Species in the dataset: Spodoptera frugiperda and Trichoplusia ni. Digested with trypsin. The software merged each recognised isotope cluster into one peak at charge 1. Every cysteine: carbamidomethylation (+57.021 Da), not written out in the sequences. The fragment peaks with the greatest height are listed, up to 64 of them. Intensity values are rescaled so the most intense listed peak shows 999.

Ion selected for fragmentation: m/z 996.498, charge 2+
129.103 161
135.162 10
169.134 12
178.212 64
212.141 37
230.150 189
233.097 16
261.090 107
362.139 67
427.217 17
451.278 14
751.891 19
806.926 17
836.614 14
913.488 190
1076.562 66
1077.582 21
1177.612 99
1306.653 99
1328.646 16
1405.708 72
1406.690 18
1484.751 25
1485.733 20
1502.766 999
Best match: METKPVETYPVHEYLR (confidence 99%)
Calculated monoisotopic mass: 1990.9822 Da | Cleavages seen: 8 of 15
Explained peaks:
m/z 913.488: y7
m/z 1076.562: y8
m/z 1177.612: y9
m/z 1306.653: y10
m/z 1405.708: y11
m/z 1502.766: y12
m/z 751.891: y12++
m/z 261.090: b2
m/z 362.139: b3
m/z 1484.751: y12-H2O
m/z 1485.733: y12-NH3
m/z 806.926: y13-H2O++
m/z 233.097: a2
m/z 212.141: int TK-H2O
m/z 230.150: int TK
m/z 427.217: int PVET